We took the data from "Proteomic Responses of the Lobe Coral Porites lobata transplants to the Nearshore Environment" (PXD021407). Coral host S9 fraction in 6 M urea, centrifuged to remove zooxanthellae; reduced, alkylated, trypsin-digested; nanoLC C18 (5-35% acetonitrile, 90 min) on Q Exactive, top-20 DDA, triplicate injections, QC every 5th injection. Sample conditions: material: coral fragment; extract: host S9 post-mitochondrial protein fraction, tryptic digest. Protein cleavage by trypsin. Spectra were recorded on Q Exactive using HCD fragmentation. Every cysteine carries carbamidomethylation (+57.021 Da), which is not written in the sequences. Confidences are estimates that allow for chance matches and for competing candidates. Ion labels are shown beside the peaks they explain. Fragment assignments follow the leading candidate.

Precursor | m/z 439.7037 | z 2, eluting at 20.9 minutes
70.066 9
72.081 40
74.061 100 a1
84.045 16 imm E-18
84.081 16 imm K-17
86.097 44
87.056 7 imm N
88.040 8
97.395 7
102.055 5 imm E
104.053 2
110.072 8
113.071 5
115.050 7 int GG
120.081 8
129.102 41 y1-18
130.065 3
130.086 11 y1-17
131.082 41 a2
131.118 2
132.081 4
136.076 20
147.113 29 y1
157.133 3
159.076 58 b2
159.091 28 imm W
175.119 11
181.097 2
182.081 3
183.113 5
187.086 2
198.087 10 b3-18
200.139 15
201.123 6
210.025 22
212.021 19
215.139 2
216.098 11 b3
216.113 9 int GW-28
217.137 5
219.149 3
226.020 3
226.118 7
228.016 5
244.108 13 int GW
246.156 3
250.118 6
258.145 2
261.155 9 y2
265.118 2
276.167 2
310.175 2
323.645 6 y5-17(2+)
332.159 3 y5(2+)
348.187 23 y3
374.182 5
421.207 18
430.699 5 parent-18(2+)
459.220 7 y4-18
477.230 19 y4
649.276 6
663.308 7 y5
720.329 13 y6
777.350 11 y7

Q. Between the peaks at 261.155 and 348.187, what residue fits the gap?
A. The peaks are 87.032 apart, matching serine (S) with residue mass 87.032.

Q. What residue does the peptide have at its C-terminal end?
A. K = lysine.

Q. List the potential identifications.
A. TGGWESNK, confident